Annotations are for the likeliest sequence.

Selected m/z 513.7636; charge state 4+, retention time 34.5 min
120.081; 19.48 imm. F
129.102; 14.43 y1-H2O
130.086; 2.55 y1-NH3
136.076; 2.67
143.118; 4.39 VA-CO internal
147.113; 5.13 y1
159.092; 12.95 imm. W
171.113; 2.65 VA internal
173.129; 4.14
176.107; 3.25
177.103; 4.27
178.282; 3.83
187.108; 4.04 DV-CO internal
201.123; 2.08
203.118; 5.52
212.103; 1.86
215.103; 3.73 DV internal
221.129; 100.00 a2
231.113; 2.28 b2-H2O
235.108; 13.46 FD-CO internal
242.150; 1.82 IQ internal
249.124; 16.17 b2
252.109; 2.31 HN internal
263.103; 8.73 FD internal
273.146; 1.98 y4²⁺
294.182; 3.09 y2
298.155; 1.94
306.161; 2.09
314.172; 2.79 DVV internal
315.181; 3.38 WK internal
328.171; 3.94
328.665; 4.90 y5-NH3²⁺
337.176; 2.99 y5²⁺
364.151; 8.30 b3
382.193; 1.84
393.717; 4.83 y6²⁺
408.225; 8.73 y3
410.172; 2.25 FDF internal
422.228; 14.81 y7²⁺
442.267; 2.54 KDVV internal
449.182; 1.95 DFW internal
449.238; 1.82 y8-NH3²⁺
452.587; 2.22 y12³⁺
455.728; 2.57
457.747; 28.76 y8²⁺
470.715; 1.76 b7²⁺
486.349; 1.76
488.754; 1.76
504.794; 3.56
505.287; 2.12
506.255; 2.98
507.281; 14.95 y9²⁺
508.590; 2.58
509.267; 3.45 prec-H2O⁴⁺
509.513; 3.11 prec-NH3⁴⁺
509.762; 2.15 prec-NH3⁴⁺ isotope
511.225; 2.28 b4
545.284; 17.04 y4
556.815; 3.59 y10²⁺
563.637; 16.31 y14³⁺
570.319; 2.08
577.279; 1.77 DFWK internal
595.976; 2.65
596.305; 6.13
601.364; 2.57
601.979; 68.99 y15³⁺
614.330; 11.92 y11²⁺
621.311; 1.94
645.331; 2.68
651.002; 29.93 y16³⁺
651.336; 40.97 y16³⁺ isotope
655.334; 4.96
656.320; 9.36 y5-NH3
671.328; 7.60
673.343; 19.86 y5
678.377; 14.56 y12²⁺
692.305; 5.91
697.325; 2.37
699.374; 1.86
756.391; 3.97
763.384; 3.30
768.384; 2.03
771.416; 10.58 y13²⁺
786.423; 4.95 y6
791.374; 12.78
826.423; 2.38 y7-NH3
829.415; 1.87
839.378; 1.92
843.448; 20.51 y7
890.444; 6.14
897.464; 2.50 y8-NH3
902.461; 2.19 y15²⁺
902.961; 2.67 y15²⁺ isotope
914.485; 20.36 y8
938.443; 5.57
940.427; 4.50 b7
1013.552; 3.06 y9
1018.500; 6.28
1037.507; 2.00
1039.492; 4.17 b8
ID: TFDFWKDVVAGIQHNFK
Certainty: 0.99
Alternative assignments: none in contention
Mods: none
Bonds covered: 16 of 16
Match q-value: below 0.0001
Neutral mass: 2051.025 Da

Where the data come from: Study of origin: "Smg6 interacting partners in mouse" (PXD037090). Material from Mus musculus was analysed. Sample conditions: material: chromatoid body from testis; genotype: Smg6 germ-cell conditional knockout (Ngn3-Cre); extract: DDX4 immunoprecipitation (chromatoid body isolation). Enzyme used for proteolysis: trypsin. Measured on LTQ Orbitrap Elite (HCD).